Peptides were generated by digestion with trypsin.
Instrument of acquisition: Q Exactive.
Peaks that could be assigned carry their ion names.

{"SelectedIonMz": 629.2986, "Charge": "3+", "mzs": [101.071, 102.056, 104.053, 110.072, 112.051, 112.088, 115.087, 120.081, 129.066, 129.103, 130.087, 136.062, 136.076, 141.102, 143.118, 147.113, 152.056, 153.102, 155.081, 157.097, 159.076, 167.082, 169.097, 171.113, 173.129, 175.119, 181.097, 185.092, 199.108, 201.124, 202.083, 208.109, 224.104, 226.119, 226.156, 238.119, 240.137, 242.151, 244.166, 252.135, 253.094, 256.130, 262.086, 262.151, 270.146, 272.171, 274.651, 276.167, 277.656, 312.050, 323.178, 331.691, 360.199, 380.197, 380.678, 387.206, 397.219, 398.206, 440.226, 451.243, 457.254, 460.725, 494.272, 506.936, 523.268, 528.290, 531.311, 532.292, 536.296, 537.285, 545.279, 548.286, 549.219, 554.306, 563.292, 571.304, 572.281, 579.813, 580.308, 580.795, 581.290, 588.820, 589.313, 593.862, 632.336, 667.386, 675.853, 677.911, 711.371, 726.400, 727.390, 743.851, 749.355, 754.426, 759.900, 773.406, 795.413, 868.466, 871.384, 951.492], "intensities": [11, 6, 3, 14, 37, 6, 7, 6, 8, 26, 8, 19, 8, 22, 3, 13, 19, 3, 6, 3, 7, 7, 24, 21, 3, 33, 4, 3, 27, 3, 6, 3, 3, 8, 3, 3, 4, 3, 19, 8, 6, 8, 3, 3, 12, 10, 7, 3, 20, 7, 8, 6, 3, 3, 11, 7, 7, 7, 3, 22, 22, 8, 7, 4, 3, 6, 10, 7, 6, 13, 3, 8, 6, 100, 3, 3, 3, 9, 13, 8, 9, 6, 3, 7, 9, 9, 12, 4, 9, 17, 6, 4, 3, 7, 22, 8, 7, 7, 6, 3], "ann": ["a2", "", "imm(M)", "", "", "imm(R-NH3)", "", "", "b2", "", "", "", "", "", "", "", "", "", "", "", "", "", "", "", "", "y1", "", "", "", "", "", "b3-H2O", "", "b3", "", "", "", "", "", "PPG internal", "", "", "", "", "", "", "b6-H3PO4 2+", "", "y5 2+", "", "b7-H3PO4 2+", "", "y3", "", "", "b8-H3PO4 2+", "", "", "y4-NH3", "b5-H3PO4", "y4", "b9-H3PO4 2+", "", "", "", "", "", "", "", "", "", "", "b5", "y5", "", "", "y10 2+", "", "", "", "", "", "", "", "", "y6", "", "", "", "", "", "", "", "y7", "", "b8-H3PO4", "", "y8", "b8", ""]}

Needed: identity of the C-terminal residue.
Arginine, symbol R.

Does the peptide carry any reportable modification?
Modified: yes (phosphorylation on S5 and oxidation on M9).

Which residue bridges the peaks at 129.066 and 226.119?
Here the gap is 97.053, a match for proline (P) with its residue mass of 97.053.

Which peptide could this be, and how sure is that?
{"AGPRS[Phospho]PPQM[Oxidation]NSIPPGQR": 0.99}

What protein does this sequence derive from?
Transcriptional activator HAP2 (NCU03033, Q7SGY4), residues 124 to 140.

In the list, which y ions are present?
y1, y3, y4, y5, y6, y7, y8 and y10.

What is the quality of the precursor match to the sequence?
We calculate m/z 629.2961, so the error is +3.9 ppm.

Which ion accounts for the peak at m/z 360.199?
You are looking at y3 at m/z 360.199, which corresponds to the last 3 residues (GQR), charge 1+.